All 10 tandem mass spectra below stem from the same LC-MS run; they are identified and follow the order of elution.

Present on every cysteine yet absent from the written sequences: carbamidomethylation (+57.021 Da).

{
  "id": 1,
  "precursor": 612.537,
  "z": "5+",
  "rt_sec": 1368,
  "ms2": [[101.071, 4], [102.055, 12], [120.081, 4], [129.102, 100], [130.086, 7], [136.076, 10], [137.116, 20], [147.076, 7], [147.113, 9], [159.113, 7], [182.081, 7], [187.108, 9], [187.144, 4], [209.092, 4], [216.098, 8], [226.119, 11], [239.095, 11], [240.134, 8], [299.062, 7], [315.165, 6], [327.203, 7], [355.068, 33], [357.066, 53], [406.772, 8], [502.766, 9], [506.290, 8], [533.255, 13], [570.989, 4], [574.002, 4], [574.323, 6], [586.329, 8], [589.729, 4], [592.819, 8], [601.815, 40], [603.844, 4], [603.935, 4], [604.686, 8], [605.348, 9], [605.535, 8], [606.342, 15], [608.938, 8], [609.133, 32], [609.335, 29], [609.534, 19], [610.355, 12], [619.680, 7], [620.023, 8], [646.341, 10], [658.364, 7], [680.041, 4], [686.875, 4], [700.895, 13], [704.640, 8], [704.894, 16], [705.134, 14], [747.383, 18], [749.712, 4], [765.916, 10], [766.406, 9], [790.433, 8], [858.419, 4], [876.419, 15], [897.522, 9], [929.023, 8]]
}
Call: DKAKLKKTETQEKNTLPTKETIEQEK (confidence 90%)
Identified fragments: 101.07 is Imm-Q, 102.06 is Imm-E, 129.10 is y(1)-H2O, 130.09 is y(1)-NH3, 147.11 is y(1), 226.12 is b(2)-H2O, 315.17 is b(3), 327.20 is PTK internal, 406.77 is b(7)²⁺, 502.77 is y(8)²⁺, 533.26 is y(4), 592.82 is y(10)-H2O²⁺, 601.82 is y(10)²⁺, 608.94 is precursor-H2O⁵⁺, 609.13 is precursor-NH3⁵⁺, 609.34 is precursor-NH3⁵⁺ isotope, 609.53 is precursor-NH3⁵⁺ 2nd isotope, 619.68 is b(16)³⁺, 646.34 is y(5), 658.36 is y(11)²⁺, 700.90 is b(12)²⁺, 747.38 is y(6), 749.71 is y(19)³⁺, 765.92 is y(13)²⁺, 858.42 is y(7)-H2O, 876.42 is y(7), 929.02 is b(16)²⁺

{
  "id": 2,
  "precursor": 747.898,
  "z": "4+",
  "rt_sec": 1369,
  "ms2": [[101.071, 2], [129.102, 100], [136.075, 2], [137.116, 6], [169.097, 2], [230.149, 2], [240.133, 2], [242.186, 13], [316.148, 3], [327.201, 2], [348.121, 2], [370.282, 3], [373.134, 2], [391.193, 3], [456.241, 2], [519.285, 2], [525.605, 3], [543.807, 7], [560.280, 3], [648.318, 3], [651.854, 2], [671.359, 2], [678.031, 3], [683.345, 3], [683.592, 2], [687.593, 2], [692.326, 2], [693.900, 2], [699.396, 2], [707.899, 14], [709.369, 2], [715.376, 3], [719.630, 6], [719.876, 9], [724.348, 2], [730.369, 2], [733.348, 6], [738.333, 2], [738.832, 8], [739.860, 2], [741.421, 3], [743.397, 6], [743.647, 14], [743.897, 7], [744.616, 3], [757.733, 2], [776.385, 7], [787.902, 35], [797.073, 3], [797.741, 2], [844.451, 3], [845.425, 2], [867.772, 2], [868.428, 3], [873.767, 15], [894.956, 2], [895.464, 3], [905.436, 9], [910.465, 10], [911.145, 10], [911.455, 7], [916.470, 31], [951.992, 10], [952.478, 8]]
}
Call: LKKTETQEKNTLPTKETIEQEKRSE (confidence 99%)
Identified fragments: 101.07 is Imm-Q, 230.15 is KT internal, 242.19 is b(2), 327.20 is PTK internal, 370.28 is b(3), 391.19 is y(3), 456.24 is PTKE internal, 519.29 is y(4), 525.61 is y(13)³⁺, 543.81 is b(9)²⁺, 560.28 is y(9)²⁺, 699.40 is b(12)-NH3²⁺, 707.90 is b(12)²⁺, 719.63 is y(24)⁴⁺, 719.88 is y(24)⁴⁺ isotope, 730.37 is y(12)-H2O²⁺, 743.40 is precursor-H2O⁴⁺, 743.65 is precursor-NH3⁴⁺, 743.90 is precursor-NH3⁴⁺ isotope, 776.39 is y(6), 787.90 is y(13)²⁺, 797.07 is y(20)³⁺, 844.45 is y(14)²⁺, 873.77 is y(22)³⁺, 894.96 is y(15)²⁺, 895.46 is y(15)²⁺ isotope, 905.44 is y(7), 916.47 is y(23)³⁺, 951.99 is y(16)²⁺

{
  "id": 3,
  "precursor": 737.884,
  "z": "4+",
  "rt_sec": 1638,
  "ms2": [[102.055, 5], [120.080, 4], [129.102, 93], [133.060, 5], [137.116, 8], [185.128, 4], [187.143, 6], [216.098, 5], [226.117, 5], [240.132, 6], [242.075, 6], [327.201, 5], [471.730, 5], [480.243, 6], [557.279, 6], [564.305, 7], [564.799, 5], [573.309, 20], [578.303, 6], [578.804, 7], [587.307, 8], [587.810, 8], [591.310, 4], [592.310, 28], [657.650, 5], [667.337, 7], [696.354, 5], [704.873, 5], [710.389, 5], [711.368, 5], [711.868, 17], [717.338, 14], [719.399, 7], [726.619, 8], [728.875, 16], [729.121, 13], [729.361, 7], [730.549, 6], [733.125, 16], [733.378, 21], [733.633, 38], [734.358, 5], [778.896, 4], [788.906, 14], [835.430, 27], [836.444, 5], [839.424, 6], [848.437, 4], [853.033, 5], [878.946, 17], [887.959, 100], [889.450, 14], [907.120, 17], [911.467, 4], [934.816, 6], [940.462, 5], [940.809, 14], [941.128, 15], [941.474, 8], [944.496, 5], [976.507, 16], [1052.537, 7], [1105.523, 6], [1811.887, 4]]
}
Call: KTETQEKNTLPTKETIEQEKRSEIS selected as M+1 (confidence 90%)
Identified fragments: 102.06 is Imm-E, 216.10 is NT internal, 327.20 is PTK internal, 471.73 is b(8)-NH3²⁺, 480.24 is b(8)²⁺, 573.31 is y(5)-H2O, 578.30 is b(10)-H2O²⁺, 578.80 is b(10)-NH3²⁺, 587.31 is b(10)²⁺, 587.81 is b(10)²⁺ isotope, 591.31 is y(5), 592.31 is y(15)³⁺, 717.34 is b(6), 719.40 is y(6), 733.13 is precursor-H2O⁴⁺, 733.38 is precursor-NH3⁴⁺, 733.63 is precursor-NH3⁴⁺ isotope, 788.91 is y(13)²⁺, 839.42 is y(14)²⁺, 848.44 is y(7), 878.95 is y(15)-H2O²⁺, 887.96 is y(15)²⁺, 940.46 is y(24)³⁺, 941.47 is b(8)-H2O, 944.50 is y(16)²⁺, 976.51 is y(8)

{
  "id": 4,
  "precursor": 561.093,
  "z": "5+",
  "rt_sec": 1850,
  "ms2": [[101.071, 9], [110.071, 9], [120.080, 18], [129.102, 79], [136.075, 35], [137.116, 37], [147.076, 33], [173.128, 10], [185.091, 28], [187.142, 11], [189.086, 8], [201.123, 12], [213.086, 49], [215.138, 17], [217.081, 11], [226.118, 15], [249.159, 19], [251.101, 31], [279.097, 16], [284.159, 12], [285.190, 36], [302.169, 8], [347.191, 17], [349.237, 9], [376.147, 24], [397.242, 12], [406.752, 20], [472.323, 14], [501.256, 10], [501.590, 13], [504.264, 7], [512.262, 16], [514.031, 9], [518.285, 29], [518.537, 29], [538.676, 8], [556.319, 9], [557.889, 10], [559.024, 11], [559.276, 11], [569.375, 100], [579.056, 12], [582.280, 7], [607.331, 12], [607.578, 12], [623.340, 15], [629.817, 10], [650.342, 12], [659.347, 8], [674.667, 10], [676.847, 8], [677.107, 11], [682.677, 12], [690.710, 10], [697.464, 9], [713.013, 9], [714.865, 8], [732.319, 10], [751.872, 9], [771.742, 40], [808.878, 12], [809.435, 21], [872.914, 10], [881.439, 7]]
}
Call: PDYLGADQRKTKEDEKDDKPIRAL (confidence 90%)
Identified fragments: 101.07 is Imm-Q, 136.08 is Imm-Y, 185.09 is a(2), 213.09 is b(2), 285.19 is y(5)²⁺, 349.24 is y(6)²⁺, 376.15 is b(3), 406.75 is y(7)²⁺, 472.32 is y(4), 501.59 is b(13)³⁺, 569.38 is y(5), 650.34 is y(11)²⁺, 690.71 is y(17)³⁺, 697.46 is y(6), 714.87 is y(12)²⁺, 732.32 is b(7), 751.87 is b(13)²⁺, 771.74 is y(20)³⁺, 809.44 is y(21)³⁺

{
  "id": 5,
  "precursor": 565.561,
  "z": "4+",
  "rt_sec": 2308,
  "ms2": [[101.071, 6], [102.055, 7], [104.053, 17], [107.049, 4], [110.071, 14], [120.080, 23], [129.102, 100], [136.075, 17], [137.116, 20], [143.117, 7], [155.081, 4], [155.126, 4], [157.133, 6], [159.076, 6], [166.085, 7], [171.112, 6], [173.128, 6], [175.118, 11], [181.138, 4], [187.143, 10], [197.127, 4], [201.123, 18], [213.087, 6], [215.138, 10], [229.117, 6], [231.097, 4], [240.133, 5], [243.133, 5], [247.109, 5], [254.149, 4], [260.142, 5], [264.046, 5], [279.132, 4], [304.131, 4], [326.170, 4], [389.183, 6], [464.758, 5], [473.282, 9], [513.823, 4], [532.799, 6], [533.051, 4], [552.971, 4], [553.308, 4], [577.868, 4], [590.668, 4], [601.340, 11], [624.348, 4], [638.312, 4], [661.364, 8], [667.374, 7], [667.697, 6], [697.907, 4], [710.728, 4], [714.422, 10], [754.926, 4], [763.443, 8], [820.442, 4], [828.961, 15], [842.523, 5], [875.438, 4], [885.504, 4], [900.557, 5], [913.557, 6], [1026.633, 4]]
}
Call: MKETIMNQEKLAKLQAQVR (confidence 99%)
Identified fragments: 101.07 is Imm-Q, 102.06 is Imm-E, 104.05 is Imm-M, 175.12 is y(1), 260.14 is b(2), 389.18 is b(3), 473.28 is y(4), 513.82 is y(9)²⁺, 532.80 is y(18)⁴⁺, 533.05 is y(18)⁴⁺ isotope, 552.97 is y(14)³⁺, 553.31 is y(14)³⁺ isotope, 577.87 is y(10)²⁺, 590.67 is y(15)³⁺, 601.34 is y(5), 624.35 is y(16)³⁺, 667.37 is y(17)³⁺, 697.91 is y(12)-NH3²⁺, 714.42 is y(6), 754.93 is y(13)-NH3²⁺, 763.44 is y(13)²⁺, 820.44 is y(14)-NH3²⁺, 828.96 is y(14)²⁺, 842.52 is y(7), 885.50 is y(15)²⁺, 913.56 is y(8), 1026.63 is y(9)

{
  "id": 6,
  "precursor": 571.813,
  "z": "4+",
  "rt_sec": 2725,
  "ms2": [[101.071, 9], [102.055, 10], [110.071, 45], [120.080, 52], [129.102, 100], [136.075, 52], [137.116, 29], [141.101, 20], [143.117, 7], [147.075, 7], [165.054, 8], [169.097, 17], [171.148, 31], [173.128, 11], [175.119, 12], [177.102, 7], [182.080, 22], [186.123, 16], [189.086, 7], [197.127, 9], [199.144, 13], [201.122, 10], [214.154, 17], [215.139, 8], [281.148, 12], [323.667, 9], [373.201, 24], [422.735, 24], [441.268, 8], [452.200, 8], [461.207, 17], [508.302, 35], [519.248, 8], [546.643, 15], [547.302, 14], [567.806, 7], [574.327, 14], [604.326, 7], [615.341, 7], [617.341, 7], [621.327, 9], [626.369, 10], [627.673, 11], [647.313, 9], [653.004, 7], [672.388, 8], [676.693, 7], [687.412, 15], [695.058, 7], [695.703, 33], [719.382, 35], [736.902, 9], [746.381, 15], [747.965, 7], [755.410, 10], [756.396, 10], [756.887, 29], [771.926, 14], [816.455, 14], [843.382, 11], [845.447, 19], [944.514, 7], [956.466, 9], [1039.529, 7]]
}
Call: KAGFAGDDAPRAVFPSIVGRPR (confidence 90%)
Identified fragments: 120.08 is b(3)-H2O²⁺, 175.12 is y(1), 441.27 is y(8)²⁺, 508.30 is y(14)³⁺, 546.64 is y(15)³⁺, 627.67 is y(18)³⁺, 647.31 is b(7), 676.69 is y(19)³⁺, 695.70 is y(20)³⁺, 719.38 is y(21)³⁺

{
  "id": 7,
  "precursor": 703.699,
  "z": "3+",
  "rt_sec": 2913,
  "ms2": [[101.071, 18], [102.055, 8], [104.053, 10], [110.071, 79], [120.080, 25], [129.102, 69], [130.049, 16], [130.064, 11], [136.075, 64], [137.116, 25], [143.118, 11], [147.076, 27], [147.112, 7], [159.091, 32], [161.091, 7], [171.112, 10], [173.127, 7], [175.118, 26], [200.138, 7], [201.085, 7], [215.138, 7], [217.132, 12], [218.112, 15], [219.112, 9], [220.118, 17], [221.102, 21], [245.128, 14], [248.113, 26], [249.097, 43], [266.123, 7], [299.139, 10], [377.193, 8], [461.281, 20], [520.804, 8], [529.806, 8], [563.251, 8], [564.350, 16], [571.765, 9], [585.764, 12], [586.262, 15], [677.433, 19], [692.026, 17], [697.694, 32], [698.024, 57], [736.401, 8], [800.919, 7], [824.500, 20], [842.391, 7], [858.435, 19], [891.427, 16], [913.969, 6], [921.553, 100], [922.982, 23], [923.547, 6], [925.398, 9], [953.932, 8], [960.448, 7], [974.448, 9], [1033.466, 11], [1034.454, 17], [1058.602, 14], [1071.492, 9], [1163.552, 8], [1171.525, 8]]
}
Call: QHKDELNADHPFIYIIR (confidence 99%)
Identified fragments: 101.07 is a(1), 102.06 is Imm-E, 110.07 is Imm-H, 120.08 is Imm-F, 136.08 is Imm-Y, 175.12 is y(1), 217.13 is PF-CO internal, 245.13 is PF internal, 248.11 is b(2)-H2O, 249.10 is b(2)-NH3, 266.12 is b(2), 377.19 is b(3)-NH3, 461.28 is y(7)²⁺, 529.81 is y(8)²⁺, 564.35 is y(4), 585.76 is b(10)-H2O²⁺, 586.26 is b(10)-NH3²⁺, 677.43 is y(5), 697.69 is precursor-H2O³⁺, 698.02 is precursor-NH3³⁺, 736.40 is y(12)²⁺, 800.92 is y(13)²⁺, 824.50 is y(6), 858.44 is y(14)²⁺, 913.97 is y(15)-NH3²⁺, 921.55 is y(7), 1033.47 is b(9)-H2O, 1034.45 is b(9)-NH3, 1058.60 is y(8), 1171.53 is b(10)-NH3

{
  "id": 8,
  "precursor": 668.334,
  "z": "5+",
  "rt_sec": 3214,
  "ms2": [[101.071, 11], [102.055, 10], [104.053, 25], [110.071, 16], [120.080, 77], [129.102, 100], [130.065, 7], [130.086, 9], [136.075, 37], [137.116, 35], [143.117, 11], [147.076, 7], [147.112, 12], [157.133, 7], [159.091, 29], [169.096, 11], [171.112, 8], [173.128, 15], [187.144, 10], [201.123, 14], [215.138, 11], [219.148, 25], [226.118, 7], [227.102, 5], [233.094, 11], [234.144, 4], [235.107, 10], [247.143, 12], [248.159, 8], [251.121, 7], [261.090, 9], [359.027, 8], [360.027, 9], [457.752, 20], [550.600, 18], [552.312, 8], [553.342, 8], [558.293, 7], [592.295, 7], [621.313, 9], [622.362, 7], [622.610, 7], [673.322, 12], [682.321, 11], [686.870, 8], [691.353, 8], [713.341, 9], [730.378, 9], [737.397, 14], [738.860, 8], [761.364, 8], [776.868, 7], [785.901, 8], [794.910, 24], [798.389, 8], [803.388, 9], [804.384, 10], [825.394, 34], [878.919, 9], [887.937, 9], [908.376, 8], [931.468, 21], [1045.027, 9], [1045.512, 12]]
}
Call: KNEEDAGKMFVGGLSWDTSKKDLKDYFTK (confidence 90%)
Identified fragments: 102.06 is Imm-E, 104.05 is Imm-M, 120.08 is Imm-F, 129.10 is y(1)-H2O, 130.09 is y(1)-NH3, 136.08 is Imm-Y, 143.12 is GL-CO internal, 147.11 is y(1), 159.09 is Imm-W, 171.11 is GL internal, 173.13 is LS-CO internal, 201.12 is LS internal, 219.15 is FV-CO internal, 226.12 is b(2)-NH3, 247.14 is FV internal, 248.16 is y(2), 251.12 is b(4)²⁺, 457.75 is y(7)²⁺, 558.29 is y(4), 592.30 is y(14)³⁺, 621.31 is y(15)³⁺, 673.32 is y(5), 682.32 is b(13)²⁺, 686.87 is y(11)²⁺, 737.40 is y(12)²⁺, 738.86 is b(14)²⁺, 785.90 is y(13)-H2O²⁺, 794.91 is y(13)²⁺, 887.94 is y(14)²⁺, 931.47 is y(15)²⁺, 1045.03 is y(18)²⁺

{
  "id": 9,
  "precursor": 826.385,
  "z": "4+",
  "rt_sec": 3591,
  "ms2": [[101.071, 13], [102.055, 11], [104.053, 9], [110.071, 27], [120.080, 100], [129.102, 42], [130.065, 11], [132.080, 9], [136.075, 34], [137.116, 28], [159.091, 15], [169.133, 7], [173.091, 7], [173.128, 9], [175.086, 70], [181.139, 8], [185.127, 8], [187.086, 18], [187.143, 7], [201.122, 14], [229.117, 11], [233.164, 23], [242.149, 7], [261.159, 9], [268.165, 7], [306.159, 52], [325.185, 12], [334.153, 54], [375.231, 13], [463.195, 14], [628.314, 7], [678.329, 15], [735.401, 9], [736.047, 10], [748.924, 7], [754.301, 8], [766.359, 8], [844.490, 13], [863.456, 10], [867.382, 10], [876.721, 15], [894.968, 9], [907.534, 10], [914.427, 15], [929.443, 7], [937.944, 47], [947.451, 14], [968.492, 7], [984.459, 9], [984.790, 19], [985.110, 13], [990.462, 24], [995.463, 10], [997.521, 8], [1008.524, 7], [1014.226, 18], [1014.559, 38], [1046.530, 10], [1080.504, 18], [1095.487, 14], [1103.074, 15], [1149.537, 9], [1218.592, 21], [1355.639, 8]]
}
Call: FWEVISDEHGIDPTGTYHGDSDLQLDRIS (confidence 90%)
Identified fragments: 101.07 is Imm-Q, 102.06 is Imm-E, 110.07 is Imm-H, 120.08 is Imm-F, 136.08 is Imm-Y, 159.09 is Imm-W, 201.12 is y(2)-H2O, 229.12 is EV internal, 242.15 is LQ internal, 306.16 is a(2), 334.15 is b(2), 375.23 is y(3), 463.20 is b(3), 678.33 is y(12)²⁺, 766.36 is y(21)³⁺, 844.49 is y(7), 876.72 is y(24)³⁺, 914.43 is y(25)³⁺, 929.44 is y(17)-NH3²⁺, 937.94 is y(17)²⁺, 947.45 is y(26)³⁺, 990.46 is y(27)³⁺, 995.46 is y(18)²⁺, 1046.53 is y(9), 1080.50 is y(20)²⁺, 1218.59 is y(11), 1355.64 is y(12)

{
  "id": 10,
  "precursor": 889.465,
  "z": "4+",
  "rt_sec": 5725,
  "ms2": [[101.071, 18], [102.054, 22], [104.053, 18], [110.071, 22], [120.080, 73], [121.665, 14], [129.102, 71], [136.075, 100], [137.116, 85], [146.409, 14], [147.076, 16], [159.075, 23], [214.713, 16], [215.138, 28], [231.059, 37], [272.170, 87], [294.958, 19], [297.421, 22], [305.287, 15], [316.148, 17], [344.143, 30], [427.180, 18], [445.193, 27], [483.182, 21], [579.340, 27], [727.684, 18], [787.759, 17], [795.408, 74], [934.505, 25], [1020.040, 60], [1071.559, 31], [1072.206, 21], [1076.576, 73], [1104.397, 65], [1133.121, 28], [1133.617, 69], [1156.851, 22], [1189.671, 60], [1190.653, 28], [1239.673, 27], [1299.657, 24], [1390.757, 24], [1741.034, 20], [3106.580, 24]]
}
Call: DDITGDGTTSNVLIIGELLKQADLYISEGLHPR selected as M+1 (confidence 85%); else other (confidence 15%)
Identified fragments: 101.07 is Imm-Q, 102.05 is Imm-E, 110.07 is Imm-H, 136.08 is Imm-Y, 159.08 is TG internal, 215.14 is IT internal, 231.06 is b(2), 272.17 is y(2), 316.15 is a(3), 344.14 is b(3), 427.18 is b(4)-H2O, 445.19 is b(4), 579.34 is y(5), 795.41 is y(7), 1020.04 is y(18)²⁺, 1071.56 is y(9), 1076.58 is y(19)²⁺, 1133.12 is y(20)²⁺, 1133.62 is y(20)²⁺ isotope, 1189.67 is y(21)²⁺, 1299.66 is y(11)

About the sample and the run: Organism: Homo sapiens. The study combines limited proteolysis with SILAC to find proteins whose conformation differs between the non-tumorigenic breast epithelial cell line MCF-10A and the breast cancer cell line MCF-7. Lysates from the two labelled cell lines were mixed and digested either with proteinase K then trypsin, or with trypsin alone. MCF-7 versus MCF-7 mixes served as a null control. Sample conditions: material: cell lysate; method: SILAC, Q Exactive; silac pair: MCF-10A vs MCF-7. These are HCD spectra.